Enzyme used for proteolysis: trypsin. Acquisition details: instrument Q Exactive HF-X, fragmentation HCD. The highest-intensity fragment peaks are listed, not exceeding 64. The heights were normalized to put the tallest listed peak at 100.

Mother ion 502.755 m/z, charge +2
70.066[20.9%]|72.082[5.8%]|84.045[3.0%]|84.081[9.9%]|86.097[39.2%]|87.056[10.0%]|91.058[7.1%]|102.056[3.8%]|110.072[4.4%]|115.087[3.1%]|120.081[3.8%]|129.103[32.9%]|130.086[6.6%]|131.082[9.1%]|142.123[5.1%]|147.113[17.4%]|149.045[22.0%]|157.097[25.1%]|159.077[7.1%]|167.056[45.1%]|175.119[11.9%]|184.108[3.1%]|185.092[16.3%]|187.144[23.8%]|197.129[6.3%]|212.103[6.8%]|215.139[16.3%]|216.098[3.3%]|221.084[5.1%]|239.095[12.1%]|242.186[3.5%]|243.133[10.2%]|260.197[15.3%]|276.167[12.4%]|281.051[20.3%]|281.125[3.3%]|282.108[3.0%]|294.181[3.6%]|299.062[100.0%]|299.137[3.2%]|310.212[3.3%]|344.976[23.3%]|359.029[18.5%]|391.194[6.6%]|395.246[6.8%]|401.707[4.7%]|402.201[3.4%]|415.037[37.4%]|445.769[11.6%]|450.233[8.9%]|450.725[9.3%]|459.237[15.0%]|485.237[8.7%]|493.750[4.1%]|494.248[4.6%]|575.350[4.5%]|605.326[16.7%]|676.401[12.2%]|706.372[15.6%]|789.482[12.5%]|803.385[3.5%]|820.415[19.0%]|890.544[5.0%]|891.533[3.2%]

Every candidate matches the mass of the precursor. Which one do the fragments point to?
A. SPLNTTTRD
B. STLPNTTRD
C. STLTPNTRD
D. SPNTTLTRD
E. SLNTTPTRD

Choice D (SPNTTLTRD). b and y ions that find a matching peak: 4 for A, 2 for B, 2 for C, 7 for D and 2 for E.

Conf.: near certain, 99%
Labelled peaks: immonium P = 70.066; immonium L/I = 86.097; immonium N = 87.056; a2 = 157.097; b2 = 185.092; b3-18 = 281.125; b3-17 = 282.108; b3 = 299.137; y3 = 391.194; y7-18^2 = 401.707; y7-17^2 = 402.201; y8-18^2 = 450.233; y8-17^2 = 450.725; y8^2 = 459.237; parent-18^2 = 493.750; parent-17^2 = 494.248; y5 = 605.326; y6 = 706.372; y7-17 = 803.385; y7 = 820.415